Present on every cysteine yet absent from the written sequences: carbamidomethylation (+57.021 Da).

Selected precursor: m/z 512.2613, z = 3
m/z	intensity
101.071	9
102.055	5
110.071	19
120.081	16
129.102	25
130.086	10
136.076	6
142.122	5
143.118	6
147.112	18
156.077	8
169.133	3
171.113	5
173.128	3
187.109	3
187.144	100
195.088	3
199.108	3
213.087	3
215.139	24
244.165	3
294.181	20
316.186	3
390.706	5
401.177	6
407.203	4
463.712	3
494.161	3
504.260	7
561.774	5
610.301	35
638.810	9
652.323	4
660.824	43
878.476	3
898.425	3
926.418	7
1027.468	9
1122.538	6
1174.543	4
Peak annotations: {"y1": 147.112, "y2": 294.181, "y7": 878.476, "y8(2+)": 504.260, "y9": 1122.538, "y9(2+)": 561.774, "y10(2+)": 610.301, "y10(3+)": 407.203, "y11(2+)": 660.824, "b2": 215.139, "b3": 316.186, "y1-H2O": 129.102, "y1-NH3": 130.086, "a2": 187.144, "internal-TP-CO": 171.113, "internal-TP": 199.108, "internal-PD": 213.087, "imm(E)": 102.055, "imm(F)": 120.081}
Sequence: TITPDEARVEEFK [secure, 99%]
Modified residues: none
Theoretical neutral mass: 1533.7675 Da
Error: -3.5 ppm
Share of listed intensity explained: 73%
Backbone bonds with an ion: 7 of 12
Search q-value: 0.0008
Protein match: Isocitrate dehydrogenase [NADP], mitochondrial (IDH2, P48735)
Position in protein: 115-127
Precursor neutral mass: 1533.762 Da
Residues whose order the peaks leave open: T1-I2, A7-E11

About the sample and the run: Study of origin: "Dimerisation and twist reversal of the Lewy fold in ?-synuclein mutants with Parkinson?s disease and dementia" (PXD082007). The sample under study is from Homo sapiens. The sample: material: brain; extract: sarkosyl-insoluble fraction; method: label-free LC-MS/MS, Q Exactive Plus. Proteins were subjected to digestion with trypsin. Peptides were fragmented with HCD.